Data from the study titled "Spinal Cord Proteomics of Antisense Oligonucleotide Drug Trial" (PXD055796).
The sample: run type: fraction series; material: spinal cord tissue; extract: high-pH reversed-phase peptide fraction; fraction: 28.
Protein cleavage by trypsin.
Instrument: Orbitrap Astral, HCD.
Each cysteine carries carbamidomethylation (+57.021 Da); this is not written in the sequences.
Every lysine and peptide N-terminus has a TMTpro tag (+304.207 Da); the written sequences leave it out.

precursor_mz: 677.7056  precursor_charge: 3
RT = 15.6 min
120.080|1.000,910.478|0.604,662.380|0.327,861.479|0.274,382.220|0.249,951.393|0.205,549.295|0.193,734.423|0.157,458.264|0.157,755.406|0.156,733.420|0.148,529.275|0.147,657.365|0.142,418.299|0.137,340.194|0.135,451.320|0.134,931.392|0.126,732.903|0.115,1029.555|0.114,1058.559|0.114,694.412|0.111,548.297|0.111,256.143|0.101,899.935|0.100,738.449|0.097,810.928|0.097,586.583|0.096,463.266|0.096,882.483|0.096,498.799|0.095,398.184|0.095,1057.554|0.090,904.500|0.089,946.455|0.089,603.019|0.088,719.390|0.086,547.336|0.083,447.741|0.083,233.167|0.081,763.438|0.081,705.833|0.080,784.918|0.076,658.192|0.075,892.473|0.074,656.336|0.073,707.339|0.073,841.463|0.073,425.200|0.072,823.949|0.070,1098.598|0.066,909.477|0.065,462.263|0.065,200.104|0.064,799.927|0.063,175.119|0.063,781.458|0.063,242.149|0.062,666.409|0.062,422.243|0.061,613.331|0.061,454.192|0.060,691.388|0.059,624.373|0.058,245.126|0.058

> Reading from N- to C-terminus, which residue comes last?
Residue: arginine (R).

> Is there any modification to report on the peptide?
No.

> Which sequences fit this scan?
IEFSEFIQALSVTSR (almost certain)

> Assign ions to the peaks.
{"imm. F": 120.08, "y1": 175.12, "int(QA)": 200.10, "int(IQ)": 242.15, "y2-NH3": 245.13, "b1": 418.30, "y8-H2O 2+": 422.24, "y4": 462.26, "b2": 547.34, "y5": 549.30, "y6": 662.38, "a3": 666.41, "b3": 694.41, "y7": 733.42, "b4-H2O": 763.44, "y8": 861.48, "a5": 882.48, "b5-H2O": 892.47, "b5": 910.48, "a6": 1029.56, "b6": 1057.55, "b6 M+1": 1058.56}

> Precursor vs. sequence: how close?
Computed m/z 677.7076, giving -2.9 ppm error.

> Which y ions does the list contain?
y1, y4, y5, y6, y7 and y8.

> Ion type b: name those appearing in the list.
b1, b2, b3, b5 and b6.

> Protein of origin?
Neuronal calcium sensor 1 (NCS1, P62166), residues 80 to 94.